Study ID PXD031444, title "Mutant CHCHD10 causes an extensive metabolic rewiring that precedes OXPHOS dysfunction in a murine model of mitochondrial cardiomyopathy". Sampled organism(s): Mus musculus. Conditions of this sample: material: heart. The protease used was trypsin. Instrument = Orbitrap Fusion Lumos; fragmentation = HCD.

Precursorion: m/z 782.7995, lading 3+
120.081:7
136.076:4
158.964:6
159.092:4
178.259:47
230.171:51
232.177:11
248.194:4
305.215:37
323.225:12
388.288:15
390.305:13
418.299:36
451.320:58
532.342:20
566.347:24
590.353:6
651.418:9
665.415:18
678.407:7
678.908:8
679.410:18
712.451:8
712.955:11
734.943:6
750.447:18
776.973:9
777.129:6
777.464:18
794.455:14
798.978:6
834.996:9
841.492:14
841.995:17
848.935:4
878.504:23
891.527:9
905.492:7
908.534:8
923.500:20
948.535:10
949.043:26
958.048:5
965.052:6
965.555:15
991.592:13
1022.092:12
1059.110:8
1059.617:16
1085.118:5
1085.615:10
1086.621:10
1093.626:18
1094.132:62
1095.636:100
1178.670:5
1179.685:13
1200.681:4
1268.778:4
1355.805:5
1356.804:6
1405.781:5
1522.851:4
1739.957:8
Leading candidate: [+304.2071]-LNFAQLK[+304.2071]EEVDK[+304.2071]
Confidence: 0.99
Alternative assignments: nothing close
Mods: a TMTpro tag on the N-terminus, a TMTpro tag on K7 and a TMTpro tag on K12; Share of listed intensity explained: 46%; Cleavages seen: 11 of 11; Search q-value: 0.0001; Source protein: Medium-chain acyl-CoA ligase ACSF2, mitochondrial (Acsf2, Q8VCW8); Protein positions: 100-111; Taxon: Mus musculus; Precursor neutral mass: 2345.377 Da
Peaks accounted for: 120.081 [immonium F]; 305.215 [tag ion]; 390.305 [a1]; 418.299 [b1]; 451.320 [y1]; 532.342 [b2]; 566.347 [y2]; 651.418 [a3]; 665.415 [y3]; 678.407 [y6²⁺]; 678.908 [y6²⁺ 13C]; 679.410 [b3]; 712.451 [b7²⁺]; 712.955 [b7²⁺ 13C]; 734.943 [y7²⁺]; 750.447 [b4]; 776.973 [b8²⁺]; 777.129 [precursor-NH3³⁺]; 794.455 [y4]; 798.978 [y8²⁺]; 841.492 [b9²⁺]; 841.995 [b9²⁺ 13C]; 878.504 [b5]; 905.492 [y5-H2O]; 923.500 [y5]; 948.535 [b11²⁺]; 965.052 [y11²⁺]; 991.592 [b6]; 1355.805 [y6]; 1356.804 [y6 13C]